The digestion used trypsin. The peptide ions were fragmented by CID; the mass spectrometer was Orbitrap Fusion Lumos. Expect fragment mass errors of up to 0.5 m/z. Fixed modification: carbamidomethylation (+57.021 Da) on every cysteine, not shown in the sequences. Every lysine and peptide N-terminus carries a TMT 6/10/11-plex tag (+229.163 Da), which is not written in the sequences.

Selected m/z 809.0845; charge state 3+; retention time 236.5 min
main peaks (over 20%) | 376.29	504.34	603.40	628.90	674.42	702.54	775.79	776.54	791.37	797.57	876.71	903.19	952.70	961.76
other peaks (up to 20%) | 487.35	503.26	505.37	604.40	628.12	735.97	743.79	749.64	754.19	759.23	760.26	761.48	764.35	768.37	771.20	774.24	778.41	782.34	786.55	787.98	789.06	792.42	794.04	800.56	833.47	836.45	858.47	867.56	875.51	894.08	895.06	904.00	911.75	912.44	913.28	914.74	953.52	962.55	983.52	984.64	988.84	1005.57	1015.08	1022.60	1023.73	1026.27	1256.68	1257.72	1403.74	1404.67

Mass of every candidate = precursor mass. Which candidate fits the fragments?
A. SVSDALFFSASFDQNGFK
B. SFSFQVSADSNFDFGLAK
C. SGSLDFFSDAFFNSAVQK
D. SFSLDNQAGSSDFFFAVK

C; SGSLDFFSDAFFNSAVQK. Matched b and y ion counts: 5 for A, 4 for B, 12 for C and 3 for D.

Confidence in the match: confident
Fragment assignments: y1+ 376.29 | y2-NH3+ 487.35 | y2+ 504.34 | y2+ iso1 505.37 | y3+ 603.40 | y3+ iso1 604.40 | b10++ 628.90 | y4+ 674.42 | b11++ 702.54 | y5+ 761.48 | b12++ 775.79 | y12-H2O++ 786.55 | b6+ 836.45 | y6-NH3+ 858.47 | b14-H2O++ 867.56 | y6+ 875.51 | b14++ 876.71 | b15-H2O++ 903.19 | b16-H2O++ 952.70 | b16++ 961.76 | b7+ 983.52 | b7+ iso1 984.64 | y7-NH3+ 1005.57 | y7+ 1022.60 | b10+ 1256.68 | b10+ iso1 1257.72 | b11+ 1403.74 | b11+ iso1 1404.67